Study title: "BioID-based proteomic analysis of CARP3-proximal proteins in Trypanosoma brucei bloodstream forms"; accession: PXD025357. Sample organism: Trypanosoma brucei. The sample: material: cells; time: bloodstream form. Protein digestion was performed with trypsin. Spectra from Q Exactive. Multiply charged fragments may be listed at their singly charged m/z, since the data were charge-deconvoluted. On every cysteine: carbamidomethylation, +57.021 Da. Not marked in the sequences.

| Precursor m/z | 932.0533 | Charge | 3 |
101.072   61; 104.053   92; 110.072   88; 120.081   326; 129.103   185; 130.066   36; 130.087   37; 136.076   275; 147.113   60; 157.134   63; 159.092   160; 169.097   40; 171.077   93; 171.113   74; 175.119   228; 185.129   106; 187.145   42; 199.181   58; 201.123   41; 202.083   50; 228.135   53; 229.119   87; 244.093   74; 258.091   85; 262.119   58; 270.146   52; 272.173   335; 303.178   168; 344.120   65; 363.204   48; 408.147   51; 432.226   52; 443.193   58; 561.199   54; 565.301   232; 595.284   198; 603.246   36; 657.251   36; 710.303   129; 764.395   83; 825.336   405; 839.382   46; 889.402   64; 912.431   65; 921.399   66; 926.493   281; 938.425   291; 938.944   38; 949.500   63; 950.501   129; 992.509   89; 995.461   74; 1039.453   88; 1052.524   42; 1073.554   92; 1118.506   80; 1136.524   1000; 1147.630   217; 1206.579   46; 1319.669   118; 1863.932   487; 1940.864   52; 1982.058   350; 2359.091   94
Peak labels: 175.119 y1+ +R, 303.178 y2+ +Q, 432.226 y3+ +E, 595.284 y4+ +Y, 710.303 y5+ +D, 825.336 y6+ +D, 938.425 y7+ +L, 1136.524 y9+ +PT, 229.119 b2+ +LD, 603.246 b5+ +MNE, 921.399 y7-NH3+, 1118.506 y9-H2O+, 657.251 b6-NH3+, 201.123 a2+, 202.083 int(NS), 244.093 int(NE), 262.119 int(FN), 101.072 immonium Q, 104.053 immonium M, 120.081 immonium F, 136.076 immonium Y
Best match: LDMNEAYDEFNSNDPTLDDYEQR (firm)
Modifications: none
Precursor error: +1.2 ppm
Matched intensity: 45%
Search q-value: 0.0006
Protein match: Dynein heavy chain, putative (Tb03.27F10.490, Q57WX6)
Protein's organism: Trypanosoma brucei